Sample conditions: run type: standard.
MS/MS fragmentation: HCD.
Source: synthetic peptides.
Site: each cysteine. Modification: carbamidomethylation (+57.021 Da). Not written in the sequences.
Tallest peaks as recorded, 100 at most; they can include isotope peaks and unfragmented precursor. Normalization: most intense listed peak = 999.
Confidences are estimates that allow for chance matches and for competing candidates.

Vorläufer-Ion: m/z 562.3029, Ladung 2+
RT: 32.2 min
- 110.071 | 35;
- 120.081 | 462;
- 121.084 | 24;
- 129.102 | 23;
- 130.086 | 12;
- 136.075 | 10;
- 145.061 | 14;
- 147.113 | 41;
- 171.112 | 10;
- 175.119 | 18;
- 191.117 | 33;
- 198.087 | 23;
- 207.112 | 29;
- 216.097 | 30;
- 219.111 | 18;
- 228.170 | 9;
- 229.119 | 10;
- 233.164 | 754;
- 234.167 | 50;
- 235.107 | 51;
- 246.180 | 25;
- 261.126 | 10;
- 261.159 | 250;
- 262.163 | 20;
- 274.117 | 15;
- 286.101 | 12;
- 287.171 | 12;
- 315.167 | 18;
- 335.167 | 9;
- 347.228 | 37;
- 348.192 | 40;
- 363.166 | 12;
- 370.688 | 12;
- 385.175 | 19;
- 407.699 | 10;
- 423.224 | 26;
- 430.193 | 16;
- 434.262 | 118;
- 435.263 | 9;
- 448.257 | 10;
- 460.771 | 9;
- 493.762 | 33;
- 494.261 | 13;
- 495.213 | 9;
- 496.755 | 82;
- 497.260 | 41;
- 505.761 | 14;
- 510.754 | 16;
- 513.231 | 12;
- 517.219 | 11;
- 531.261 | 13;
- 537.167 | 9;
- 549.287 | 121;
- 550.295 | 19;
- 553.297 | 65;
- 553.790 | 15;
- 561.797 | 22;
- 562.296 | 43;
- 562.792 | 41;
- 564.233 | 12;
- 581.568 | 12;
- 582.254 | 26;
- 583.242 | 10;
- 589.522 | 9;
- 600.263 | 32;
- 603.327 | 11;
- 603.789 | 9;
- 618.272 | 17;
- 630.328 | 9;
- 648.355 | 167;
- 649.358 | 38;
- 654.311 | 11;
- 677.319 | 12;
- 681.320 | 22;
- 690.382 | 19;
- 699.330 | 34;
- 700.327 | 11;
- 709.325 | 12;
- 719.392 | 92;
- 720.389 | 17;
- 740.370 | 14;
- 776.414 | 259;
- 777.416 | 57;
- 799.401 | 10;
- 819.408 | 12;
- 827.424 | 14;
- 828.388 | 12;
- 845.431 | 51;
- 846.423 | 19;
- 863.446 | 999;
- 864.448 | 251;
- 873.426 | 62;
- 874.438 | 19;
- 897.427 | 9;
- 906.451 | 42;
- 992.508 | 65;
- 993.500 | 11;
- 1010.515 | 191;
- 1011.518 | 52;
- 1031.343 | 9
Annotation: y1 +K = 147.113, y2 +V = 246.180, y3 +T = 347.228, y4 +S = 434.262, y5 +D = 549.287, y6 +V = 648.355, y7 +A = 719.392, y8 +G = 776.414, y9 +S = 863.446, y10 +F = 1010.515, y10^2 = 505.761, b2 +LF = 261.159, b3 +S = 348.192, y1-H2O = 129.102, y1-NH3 = 130.086, y2-H2O = 228.170, y9-H2O = 845.431, y9-NH3 = 846.423, y9-H2O^2 = 423.224, y10-H2O = 992.508, y10-H2O^2 = 496.755, a2 = 233.164, precursor-H2O^2 = 553.297, precursor-NH3^2 = 553.790, internal SG = 145.061, internal AV = 171.112, internal SGA-H2O = 198.087, internal FS-CO = 207.112, internal SGA = 216.097, internal FS = 235.107, internal SGAV = 315.167, internal FSGA = 363.166, imm. F = 120.081, imm. F iso1 = 121.084, a2 iso1 = 234.167, b2 iso1 = 262.163, y4 iso1 = 435.263, y10-H2O^2 iso1 = 497.260, y5 iso1 = 550.295, y6 iso1 = 649.358, y7 iso1 = 720.389, y8 iso1 = 777.416, y9 iso1 = 864.448, y10 iso1 = 1011.518
Proposed peptide: LFSGAVDSTVK
Certainty: high, 99%
Other contenders: -
PTMs: none; Matched intensity: 83%